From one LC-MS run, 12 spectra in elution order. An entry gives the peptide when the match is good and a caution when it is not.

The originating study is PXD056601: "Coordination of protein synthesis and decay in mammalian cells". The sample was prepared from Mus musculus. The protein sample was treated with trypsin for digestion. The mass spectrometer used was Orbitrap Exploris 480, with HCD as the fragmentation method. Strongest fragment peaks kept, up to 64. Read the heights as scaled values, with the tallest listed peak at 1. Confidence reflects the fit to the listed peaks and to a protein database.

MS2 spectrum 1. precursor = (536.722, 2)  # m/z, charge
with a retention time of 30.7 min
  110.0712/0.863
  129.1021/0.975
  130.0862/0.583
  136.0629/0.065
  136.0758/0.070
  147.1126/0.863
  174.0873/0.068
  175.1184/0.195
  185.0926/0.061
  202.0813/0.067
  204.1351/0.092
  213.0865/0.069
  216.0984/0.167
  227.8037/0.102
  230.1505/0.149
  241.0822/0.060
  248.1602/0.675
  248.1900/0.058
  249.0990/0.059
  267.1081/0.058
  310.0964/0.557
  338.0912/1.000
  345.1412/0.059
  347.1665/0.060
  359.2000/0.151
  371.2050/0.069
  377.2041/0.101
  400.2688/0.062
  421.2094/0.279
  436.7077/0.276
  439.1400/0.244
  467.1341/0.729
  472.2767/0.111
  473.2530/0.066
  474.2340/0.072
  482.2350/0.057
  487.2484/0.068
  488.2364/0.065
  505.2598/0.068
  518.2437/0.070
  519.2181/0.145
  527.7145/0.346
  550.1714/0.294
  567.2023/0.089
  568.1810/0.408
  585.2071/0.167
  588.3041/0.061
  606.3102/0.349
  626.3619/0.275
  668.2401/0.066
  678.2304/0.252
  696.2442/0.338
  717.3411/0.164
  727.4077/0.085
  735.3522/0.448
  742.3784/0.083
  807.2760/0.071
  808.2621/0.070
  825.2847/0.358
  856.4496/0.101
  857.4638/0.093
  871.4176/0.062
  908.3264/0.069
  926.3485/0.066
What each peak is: y1 +K (147.11), y2 +T (248.16), y3 +E (377.20), y4 +Q (505.26), y5 +T (606.31), y6 +E (735.35), y7²⁺ +H (436.71), b3 +C(pyrocam)GH (338.09), b4 +E (467.13), b5 +T (568.18), b6 +Q (696.24), b7 +E (825.28), y1-H2O (129.10), y1-NH3 (130.09), y2-H2O (230.15), y4-H2O (487.25), y4-NH3 (488.24), y5-H2O (588.30), y6-H2O (717.34), b5-H2O (550.17), b6-H2O (678.23), b7-H2O (807.28), b7-NH3 (808.26), b8-H2O (908.33), a3 (310.10), a4 (439.14), precursor-H2O²⁺ (527.71), internal HE-H2O (249.10), internal HE (267.11), imm. H (110.07)
Hits:
1. C(pyrocam)GHETQETK [0.75]
2. something else [0.25]

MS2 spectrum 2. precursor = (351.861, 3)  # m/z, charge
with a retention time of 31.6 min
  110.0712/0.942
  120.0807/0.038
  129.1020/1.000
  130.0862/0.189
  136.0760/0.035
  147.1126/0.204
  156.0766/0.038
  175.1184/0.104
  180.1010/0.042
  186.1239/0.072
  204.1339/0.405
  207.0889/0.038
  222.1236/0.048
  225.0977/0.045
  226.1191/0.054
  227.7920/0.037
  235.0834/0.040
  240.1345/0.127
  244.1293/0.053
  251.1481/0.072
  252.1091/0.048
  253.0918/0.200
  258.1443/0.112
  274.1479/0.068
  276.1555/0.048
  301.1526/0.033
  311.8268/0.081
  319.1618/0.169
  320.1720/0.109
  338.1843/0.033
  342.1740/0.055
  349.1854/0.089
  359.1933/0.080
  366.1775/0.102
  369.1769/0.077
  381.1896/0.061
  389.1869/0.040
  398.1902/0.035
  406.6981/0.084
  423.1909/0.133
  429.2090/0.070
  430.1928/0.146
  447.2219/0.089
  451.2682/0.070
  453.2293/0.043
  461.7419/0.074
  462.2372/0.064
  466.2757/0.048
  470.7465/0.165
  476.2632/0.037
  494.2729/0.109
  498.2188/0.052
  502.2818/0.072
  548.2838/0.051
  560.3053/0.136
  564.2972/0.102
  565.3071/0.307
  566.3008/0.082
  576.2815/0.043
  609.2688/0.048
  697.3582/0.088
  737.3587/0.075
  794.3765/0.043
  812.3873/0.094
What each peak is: y1 +K (147.11), y2 +G (204.13), y3 +N(deam) (319.16), y4 +Q (447.22), y5 +L (560.31), y6 +H (697.36), y6²⁺ (349.19), y7 +D (812.39), y7²⁺ (406.70), y8²⁺ +K (470.75), b4 (494.27), y1-H2O (129.10), y1-NH3 (130.09), y2-H2O (186.12), y3-H2O (301.15), y4-H2O (429.21), y4-NH3 (430.19), y7-H2O (794.38), y7-NH3²⁺ (398.19), y8-H2O²⁺ (461.74), y8-NH3²⁺ (462.24), b4-H2O (476.26), a4 (466.28), internal DH-CO (225.10), internal KD (244.13), internal HL (251.15), internal DH (253.09), internal DHL (366.18), internal KDH (381.19), imm. H (110.07)
Hits:
1. IKDHLQN(deam)GK [0.99]
Formula: C45H76N14O15
Intensity explained: 67%
Bonds covered: 8 of 8
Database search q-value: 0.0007
Stretches of unproven order: none

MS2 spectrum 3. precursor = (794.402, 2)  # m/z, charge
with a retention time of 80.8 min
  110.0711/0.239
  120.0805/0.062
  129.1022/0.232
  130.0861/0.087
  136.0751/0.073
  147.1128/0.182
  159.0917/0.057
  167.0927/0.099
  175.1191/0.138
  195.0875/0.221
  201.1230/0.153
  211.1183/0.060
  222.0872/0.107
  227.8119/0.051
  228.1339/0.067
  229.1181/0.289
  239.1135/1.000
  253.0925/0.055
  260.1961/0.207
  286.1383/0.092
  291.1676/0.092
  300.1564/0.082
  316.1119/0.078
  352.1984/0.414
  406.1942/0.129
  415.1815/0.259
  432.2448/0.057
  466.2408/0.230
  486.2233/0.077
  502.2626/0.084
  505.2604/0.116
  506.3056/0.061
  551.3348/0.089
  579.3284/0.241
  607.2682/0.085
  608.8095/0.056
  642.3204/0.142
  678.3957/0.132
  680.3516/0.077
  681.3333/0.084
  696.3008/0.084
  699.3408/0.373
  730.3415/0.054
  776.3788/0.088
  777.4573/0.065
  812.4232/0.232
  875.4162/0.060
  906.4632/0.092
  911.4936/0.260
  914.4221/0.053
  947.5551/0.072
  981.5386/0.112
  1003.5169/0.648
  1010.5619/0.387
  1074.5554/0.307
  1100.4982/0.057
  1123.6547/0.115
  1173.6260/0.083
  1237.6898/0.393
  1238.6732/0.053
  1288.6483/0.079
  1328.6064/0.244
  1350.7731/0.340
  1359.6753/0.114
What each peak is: y1 +K (147.11), y2 +L (260.20), y8 (906.46), y9 +P (1003.52), y9²⁺ (502.26), y10 +A (1074.56), y11 +V (1173.63), y12 +D (1288.65), y13 +A (1359.68), y13²⁺ (680.35), b2 +VE (229.12), b3 +A (300.16), b4 +D (415.18), b13 (1328.61), y1-H2O (129.10), y1-NH3 (130.09), a2 (201.12), internal ADV (286.14), internal EAD (316.11)
Hits:
1. VEADVAPPQVQGDLK plus a sodium ion in place of a proton (+21.982 Da), site not determined [0.90]

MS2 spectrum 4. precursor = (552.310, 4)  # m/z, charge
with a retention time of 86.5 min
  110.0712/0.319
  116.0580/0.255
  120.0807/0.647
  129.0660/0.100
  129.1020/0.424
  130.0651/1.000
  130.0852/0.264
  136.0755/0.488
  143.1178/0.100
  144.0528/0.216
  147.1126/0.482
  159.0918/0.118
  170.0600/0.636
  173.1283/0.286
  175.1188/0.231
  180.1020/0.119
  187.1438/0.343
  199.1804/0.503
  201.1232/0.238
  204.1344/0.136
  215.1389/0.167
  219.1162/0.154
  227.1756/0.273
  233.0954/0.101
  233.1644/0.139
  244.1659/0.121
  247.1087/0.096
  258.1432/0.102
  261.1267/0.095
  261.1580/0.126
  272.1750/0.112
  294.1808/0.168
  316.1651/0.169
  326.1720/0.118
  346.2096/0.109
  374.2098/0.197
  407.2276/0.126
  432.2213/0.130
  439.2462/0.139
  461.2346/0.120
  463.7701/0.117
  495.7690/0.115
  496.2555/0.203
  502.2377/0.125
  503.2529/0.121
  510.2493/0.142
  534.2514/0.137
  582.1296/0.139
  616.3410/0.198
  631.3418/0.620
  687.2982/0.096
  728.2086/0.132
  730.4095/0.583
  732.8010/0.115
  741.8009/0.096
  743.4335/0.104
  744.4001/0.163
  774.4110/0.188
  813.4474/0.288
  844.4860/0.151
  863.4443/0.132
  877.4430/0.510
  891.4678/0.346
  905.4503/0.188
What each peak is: y1 +K (147.11), y4 +EGQ (461.23), y8 (891.47), y9²⁺ +V (495.77), b8 (744.40), b14²⁺ (730.41), y1-H2O (129.10), y1-NH3 (130.09), y2-NH3 (258.14), a3 (244.17), internal VPE (326.17), imm. F (120.08)
Hits:
1. LASASEKGTVIRVFSVPEGQK picked at isotope +3 [0.70]
2. something else [0.30]

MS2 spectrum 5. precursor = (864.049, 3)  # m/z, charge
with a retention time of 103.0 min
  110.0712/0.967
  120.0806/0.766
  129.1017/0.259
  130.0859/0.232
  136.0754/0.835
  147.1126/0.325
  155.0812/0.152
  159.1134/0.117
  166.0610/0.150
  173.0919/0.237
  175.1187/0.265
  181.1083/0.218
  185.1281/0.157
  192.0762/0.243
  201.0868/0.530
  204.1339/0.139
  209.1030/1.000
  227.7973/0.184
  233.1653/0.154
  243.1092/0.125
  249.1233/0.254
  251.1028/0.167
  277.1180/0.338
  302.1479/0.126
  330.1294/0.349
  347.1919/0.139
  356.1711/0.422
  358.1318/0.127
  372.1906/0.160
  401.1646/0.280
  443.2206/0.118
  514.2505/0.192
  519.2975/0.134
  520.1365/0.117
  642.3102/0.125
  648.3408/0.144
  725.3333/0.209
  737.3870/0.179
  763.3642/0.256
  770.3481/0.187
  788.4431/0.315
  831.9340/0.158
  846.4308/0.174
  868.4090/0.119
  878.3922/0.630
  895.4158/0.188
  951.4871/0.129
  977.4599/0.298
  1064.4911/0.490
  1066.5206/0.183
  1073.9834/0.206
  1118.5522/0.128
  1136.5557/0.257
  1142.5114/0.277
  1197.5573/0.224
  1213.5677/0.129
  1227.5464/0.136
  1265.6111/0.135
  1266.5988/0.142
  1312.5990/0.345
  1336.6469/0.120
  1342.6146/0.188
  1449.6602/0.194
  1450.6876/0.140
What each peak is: y1 +K (147.11), y4 +C(cam)LV (519.30), y5 +E (648.34), y6 +D (763.36), y7 +D (878.39), y8 +V (977.46), y9 +S (1064.49), y10 +Y (1227.55), b2 +AE (201.09), b3 +E (330.13), b4 +A (401.16), b5 +L (514.25), b6 +Q (642.31), y1-H2O (129.10), y1-NH3 (130.09), a2 (173.09), internal DDEC(cam) (520.14), imm. F (120.08), imm. Y (136.08)
Hits:
1. AEEALQNQDFTDYSVDDEC(cam)LVK picked at isotope +1 [0.95]
Formula: C109H165N27O44S
Intensity explained: 39%
Bonds covered: 13 of 21
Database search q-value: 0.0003
Stretches of unproven order: A1-E2, N7-D12, C19-V21

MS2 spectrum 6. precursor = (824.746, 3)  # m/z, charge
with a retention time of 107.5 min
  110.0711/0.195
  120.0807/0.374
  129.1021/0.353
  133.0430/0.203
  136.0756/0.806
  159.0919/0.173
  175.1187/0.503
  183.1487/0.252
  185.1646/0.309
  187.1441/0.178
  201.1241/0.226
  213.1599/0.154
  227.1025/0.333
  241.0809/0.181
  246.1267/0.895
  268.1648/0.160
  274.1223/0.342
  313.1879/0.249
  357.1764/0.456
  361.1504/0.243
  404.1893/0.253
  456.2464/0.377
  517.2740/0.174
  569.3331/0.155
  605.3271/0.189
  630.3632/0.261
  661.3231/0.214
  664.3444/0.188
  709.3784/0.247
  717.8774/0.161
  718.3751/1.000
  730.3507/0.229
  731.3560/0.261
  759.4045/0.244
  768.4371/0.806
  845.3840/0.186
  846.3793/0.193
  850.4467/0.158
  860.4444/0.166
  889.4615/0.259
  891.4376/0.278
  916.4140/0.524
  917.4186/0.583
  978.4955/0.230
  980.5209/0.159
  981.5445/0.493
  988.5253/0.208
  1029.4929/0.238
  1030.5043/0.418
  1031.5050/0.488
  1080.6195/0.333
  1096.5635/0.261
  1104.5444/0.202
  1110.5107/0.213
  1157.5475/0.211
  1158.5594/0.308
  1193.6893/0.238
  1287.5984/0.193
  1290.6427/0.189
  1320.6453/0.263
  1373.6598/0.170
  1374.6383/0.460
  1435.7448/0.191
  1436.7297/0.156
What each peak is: y9 (1110.51), y11 +PI (1320.65), b9 (889.46), b10 +V (988.53), y1-H2O (129.10), imm. F (120.08), imm. Y (136.08)
Hits:
1. SAKPMVFAGVYPIDQSEYNNLK picked at isotope +1 [0.60]
2. ATLVESSTSGFTPSGAGASVSMIASR picked at isotope +1 [0.15]
3. something else [0.25]
The evidence is split between these peptides.

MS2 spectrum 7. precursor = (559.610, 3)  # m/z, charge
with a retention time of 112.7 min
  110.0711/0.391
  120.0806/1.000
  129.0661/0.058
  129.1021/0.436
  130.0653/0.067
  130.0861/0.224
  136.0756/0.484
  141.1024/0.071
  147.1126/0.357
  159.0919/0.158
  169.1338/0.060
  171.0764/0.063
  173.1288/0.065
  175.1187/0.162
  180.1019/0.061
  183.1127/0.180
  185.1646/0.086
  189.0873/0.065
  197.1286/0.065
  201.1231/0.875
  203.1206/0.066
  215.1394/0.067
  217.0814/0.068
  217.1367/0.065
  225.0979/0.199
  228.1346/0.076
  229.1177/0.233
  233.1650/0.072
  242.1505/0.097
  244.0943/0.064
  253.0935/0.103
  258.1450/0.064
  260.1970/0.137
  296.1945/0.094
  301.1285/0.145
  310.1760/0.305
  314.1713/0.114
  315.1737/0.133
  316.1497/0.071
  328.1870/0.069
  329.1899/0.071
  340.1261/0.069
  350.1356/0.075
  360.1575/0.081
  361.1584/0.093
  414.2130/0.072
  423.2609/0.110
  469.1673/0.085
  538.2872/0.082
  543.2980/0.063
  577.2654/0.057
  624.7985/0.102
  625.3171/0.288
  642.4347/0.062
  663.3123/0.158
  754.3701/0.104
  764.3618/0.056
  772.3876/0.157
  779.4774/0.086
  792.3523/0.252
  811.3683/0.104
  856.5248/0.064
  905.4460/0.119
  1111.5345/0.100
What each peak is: y1 +K (147.11), y2 +Y (310.18), y3 +I (423.26), y4 +D (538.29), y5 +S (625.32), y6 +F (772.39), y9 +D(-h2o)EL (1111.53), y10²⁺ +H (624.80), b2 +DL (229.12), b6 (663.31), b7 +E (792.35), y1-H2O (129.10), y1-NH3 (130.09), y6-H2O (754.37), a2 (201.12), a7 (764.36), internal SH (225.10), internal SDI (316.15), internal FSD (350.14), imm. H (110.07), imm. F (120.08), imm. Y (136.08)
Hits:
1. DLISHD(-h2o)ELFSDIYK [0.80]
2. DLISHDE(-h2o)LFSDIYK [0.10]
Positional isomers that this scan does not fully resolve.

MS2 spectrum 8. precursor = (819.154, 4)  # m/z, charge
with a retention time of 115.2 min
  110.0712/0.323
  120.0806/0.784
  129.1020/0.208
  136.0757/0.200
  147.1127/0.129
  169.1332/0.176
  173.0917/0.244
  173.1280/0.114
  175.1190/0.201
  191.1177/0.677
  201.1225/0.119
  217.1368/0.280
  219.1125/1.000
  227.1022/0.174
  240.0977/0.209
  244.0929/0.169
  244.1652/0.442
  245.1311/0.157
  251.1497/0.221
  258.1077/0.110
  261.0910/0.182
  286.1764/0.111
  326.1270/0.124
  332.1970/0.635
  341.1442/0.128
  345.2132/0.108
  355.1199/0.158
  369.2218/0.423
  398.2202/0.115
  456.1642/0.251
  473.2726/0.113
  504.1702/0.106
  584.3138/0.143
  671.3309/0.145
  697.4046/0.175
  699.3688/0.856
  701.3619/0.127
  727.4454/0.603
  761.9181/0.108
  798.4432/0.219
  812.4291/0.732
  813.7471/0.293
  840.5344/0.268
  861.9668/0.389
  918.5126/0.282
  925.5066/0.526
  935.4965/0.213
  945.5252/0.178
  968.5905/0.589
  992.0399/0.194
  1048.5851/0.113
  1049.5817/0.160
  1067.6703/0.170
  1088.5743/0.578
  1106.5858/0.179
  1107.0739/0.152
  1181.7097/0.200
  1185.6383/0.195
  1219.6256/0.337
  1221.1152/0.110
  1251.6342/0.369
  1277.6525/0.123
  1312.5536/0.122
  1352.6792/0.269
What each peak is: y1 +K (147.11), y2 +P (244.17), y3 +T (345.21), y5 +GA (473.27), y7 +PE (699.37), y8 +V (798.44), y9 +H (935.50), y10 +L (1048.59), y11 +H (1185.64), y14²⁺ +SHI (761.92), y15²⁺ +T (812.43), y16²⁺ +V (861.97), y17²⁺ +L (918.51), y18²⁺ +F (992.04), y20²⁺ +ND (1106.59), y22²⁺ +PE (1219.63), b2 +AF (219.11), b3 +L (332.20), y1-H2O (129.10), a2 (191.12), internal AT (173.09), internal VT-CO (173.13), internal VT (201.12), internal LM-CO (217.14), internal PE (227.10), internal EQ-H2O (240.10), internal QD (244.09), internal LM (245.13), internal HI (251.15), internal EQ (258.11), internal ME (261.09), internal QDP (341.14), imm. H (110.07), imm. F (120.08), y10+i (1049.58)
Hits:
1. AFLMEQDPENDFLVTSHIHLHVPEGATPK picked at isotope +1 [0.55]
2. AFLMEQ(deam)DPENDFLVTSHIHLHVPEGATPK [0.25]
3. AFLMEQDPEN(deam)DFLVTSHIHLHVPEGATPK [0.10]
4. something else [0.10]

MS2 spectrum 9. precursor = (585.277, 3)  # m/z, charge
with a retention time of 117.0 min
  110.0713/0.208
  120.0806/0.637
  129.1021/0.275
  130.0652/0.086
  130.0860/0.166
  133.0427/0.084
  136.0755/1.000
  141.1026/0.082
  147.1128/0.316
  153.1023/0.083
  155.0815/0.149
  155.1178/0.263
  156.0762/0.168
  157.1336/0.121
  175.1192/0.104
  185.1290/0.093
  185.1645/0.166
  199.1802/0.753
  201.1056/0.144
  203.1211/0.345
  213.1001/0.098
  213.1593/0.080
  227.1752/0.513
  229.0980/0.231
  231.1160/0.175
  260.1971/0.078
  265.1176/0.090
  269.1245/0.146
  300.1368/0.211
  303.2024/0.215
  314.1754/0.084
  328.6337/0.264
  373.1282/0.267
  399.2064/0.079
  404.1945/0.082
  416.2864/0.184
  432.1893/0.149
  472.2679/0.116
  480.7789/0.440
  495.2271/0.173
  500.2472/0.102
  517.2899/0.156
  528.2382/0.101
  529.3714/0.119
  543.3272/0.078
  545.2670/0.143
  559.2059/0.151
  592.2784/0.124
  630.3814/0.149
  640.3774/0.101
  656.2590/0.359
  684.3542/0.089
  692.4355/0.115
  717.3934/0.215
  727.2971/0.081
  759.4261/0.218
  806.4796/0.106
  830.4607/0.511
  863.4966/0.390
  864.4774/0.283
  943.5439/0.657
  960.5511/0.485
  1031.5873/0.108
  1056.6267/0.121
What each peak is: y1 +H (156.08), y2 +G (213.10), y3 +C(cam) (373.13), y4 +W (559.21), y5 +P (656.26), y5²⁺ (328.63), y6 +A (727.30), b6 (717.39), imm. H (110.07), imm. F (120.08), imm. C(cam) (133.04), imm. Y (136.08)
Hits:
1. KNVFVEFYAPWC(cam)GH [0.98]
Formula: C84H112N20O20S
Intensity explained: 25%
Bonds covered: 7 of 13
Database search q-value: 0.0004
Stretches of unproven order: K1-E6, F7-Y8

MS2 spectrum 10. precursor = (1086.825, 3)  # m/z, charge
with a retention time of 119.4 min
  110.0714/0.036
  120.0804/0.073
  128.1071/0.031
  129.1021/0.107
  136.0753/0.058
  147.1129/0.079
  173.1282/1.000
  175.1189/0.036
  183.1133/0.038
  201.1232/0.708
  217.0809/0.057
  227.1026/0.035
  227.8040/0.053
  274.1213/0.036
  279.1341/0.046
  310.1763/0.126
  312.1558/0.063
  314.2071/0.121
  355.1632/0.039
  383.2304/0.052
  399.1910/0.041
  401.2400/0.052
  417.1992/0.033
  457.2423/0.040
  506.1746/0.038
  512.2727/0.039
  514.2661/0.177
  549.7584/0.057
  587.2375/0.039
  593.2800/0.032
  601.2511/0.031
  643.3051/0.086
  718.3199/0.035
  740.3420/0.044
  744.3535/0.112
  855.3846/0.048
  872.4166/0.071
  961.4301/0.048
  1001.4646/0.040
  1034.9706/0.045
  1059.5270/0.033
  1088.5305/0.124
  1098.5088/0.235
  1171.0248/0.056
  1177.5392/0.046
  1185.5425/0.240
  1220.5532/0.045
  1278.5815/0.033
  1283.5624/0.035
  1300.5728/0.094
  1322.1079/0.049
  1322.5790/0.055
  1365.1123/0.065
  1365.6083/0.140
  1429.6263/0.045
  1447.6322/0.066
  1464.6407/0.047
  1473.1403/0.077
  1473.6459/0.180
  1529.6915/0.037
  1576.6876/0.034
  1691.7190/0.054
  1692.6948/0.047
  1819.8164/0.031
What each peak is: y1 +K (147.11), y2 +Y (310.18), y3 +F (457.24), y4 +G (514.27), y5 +E (643.31), y6 +T (744.35), y7 +Q (872.42), y8 +E (1001.46), y9 +P (1098.51), y9²⁺ (549.76), y10 +S (1185.54), y10²⁺ (593.28), y11 +D (1300.57), y12 +F (1447.63), y13 +E (1576.69), y14 +D (1691.72), y15 +K (1819.82), y19²⁺ (1171.02), y20²⁺ +V (1220.55), y23²⁺ +SSD (1365.11), y24²⁺ +E (1429.63), y25²⁺ +S (1473.14), y26²⁺ +L (1529.69), b2 +SI (201.12), b3 +L (314.21), b4 +S (401.24), y1-H2O (129.10), y7-NH3 (855.38), y11-NH3 (1283.56), y25-NH3²⁺ (1464.64), b2-H2O (183.11), b4-H2O (383.23), b5-H2O (512.27), a2 (173.13), internal SE (217.08), internal PE (227.10), internal C(cam)L (274.12), internal PEQ (355.16), internal LSES (417.20), imm. F (120.08), imm. Y (136.08), y23²⁺+i (1365.61), y25²⁺+i (1473.65)
Hits:
1. SILSESSDVC(cam)LFTKDEFDSPEQTEGFYK [0.99]
Formula: C143H212N32O53S
Intensity explained: 83%
Bonds covered: 21 of 27
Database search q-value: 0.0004
Stretches of unproven order: S1-I2, S6-D8, C10-T13

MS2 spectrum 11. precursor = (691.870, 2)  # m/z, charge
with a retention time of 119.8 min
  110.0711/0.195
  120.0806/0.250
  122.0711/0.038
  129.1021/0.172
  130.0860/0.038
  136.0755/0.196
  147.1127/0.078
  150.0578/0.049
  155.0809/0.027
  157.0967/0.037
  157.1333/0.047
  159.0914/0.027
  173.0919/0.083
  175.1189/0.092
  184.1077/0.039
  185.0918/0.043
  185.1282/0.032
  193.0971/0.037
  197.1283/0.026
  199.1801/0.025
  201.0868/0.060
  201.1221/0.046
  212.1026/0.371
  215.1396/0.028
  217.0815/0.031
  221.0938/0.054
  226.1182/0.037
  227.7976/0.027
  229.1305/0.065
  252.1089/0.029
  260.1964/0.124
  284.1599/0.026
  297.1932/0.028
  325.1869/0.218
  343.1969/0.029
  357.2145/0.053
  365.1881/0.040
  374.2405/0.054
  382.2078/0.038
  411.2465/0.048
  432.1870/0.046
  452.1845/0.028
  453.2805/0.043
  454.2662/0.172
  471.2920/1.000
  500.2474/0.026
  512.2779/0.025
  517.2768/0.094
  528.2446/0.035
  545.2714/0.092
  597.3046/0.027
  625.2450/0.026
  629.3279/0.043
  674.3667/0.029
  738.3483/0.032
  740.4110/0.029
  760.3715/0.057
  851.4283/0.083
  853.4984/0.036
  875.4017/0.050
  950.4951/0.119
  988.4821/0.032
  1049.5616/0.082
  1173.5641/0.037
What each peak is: y1 +M (150.06), y2 +A (221.09), b2 +AL (185.13), b4 +TG (343.20), b8 (851.43), b9 +V (950.50), b10 +V (1049.56), b4-H2O (325.19), a2 (157.13), imm. H (110.07)
Hits:
1. ALTGHLEEVVLAM [0.99]
Formula: C61H103N15O19S
Intensity explained: 18%
Bonds covered: 7 of 12
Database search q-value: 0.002
Stretches of unproven order: A1-L2, T3-G4, H5-E8

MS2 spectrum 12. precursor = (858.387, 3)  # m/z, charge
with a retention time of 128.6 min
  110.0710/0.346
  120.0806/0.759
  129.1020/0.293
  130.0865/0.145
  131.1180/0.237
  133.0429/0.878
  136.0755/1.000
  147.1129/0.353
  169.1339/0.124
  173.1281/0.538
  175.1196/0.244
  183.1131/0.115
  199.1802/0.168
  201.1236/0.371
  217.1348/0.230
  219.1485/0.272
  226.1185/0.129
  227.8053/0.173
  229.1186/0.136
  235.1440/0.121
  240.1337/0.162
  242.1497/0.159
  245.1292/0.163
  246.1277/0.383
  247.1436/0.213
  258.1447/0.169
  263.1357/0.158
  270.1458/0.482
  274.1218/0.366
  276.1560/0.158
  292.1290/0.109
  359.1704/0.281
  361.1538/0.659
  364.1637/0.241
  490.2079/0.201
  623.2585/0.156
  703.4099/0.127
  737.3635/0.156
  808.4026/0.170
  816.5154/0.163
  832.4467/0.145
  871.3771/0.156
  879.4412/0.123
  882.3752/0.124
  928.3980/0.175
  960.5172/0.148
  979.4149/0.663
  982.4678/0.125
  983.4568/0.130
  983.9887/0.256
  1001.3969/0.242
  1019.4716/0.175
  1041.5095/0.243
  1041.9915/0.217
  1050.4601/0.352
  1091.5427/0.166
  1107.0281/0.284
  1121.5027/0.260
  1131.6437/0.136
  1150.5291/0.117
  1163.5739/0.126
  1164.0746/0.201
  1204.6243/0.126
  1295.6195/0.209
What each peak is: y1 +K (147.11), y3 +C(cam)G (364.16), y5 +C(cam)V (623.26), y9 (979.41), y9²⁺ (490.21), y15²⁺ (871.38), y16²⁺ +N (928.40), y18²⁺ +PF (1050.46), b2 +SL (201.12), b3 +C(cam) (361.15), y1-H2O (129.10), y1-NH3 (130.09), b2-H2O (183.11), a2 (173.13), internal PGA (226.12), internal PFN (359.17), imm. F (120.08), imm. C(cam) (133.04)
Hits:
1. SLC(cam)IPFNPLC(cam)ELQPGAMC(cam)VC(cam)GK + a sodium ion in place of a proton (+21.982 Da) (site open) [0.40]
2. something else [0.60]